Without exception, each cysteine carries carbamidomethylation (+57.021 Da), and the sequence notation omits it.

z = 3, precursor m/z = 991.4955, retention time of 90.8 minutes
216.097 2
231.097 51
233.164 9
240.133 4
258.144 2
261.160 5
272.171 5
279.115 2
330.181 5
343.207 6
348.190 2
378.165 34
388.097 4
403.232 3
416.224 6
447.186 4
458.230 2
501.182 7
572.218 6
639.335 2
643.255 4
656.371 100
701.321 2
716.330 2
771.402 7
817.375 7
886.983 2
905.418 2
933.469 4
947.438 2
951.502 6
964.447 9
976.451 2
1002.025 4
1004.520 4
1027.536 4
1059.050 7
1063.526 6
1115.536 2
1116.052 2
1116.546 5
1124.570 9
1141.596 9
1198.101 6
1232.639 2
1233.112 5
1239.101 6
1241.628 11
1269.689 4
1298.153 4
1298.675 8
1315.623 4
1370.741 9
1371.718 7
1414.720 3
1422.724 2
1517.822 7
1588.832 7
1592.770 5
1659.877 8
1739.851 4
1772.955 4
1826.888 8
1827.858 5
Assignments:
y(6) 656.371
b(2) 231.097
b(3) 378.165
y(22)++ 1241.628
y(12) 1370.741
y(20)++ 1124.570
int(FL-CO) 233.164
y(10) 1141.596
y(15) 1659.877
y(24)++ 1371.718
y(14) 1588.832
y(19)++ 1059.050
y(7) 771.402
y(13) 1517.822
y(21)++ 1198.101
y(17)++ 951.502
int(FL) 261.160
int(FLS-H2O) 330.181
y(20)-NH3++ isotope 1116.546
y(22)-NH3++ 1233.112
y(16) 1772.955
y(18)++ 1002.025
y(9) 1027.536
y(11) 1269.689
y(23)++ 1298.153
y(3) 403.232
int(FLS) 348.190
y(22)-H2O++ 1232.639
int(FM) 279.115
int(NT) 216.097
y(16)++ 886.983
y(6)-NH3 639.335
y(20)-NH3++ 1116.052
Top candidate: TEFLSFMNTELAAFTKNQKDPGVLDR, probability 99%
Mods: none
Explained intensity: 71%
Protein match: Protein S100-A11 (S100A11, P31949)
Location: 37-62
Order taken from the database: T1-E2, Q18-K19, P21-V23, L24-R26

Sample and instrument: Source species: Homo sapiens. Sample details: clinical group: rheumatoid arthritis; material: CD14+ monocytes; method: LC-MS/MS Q Exactive. The peptides come from proteins digested with trypsin. MS2 fragmentation method: HCD.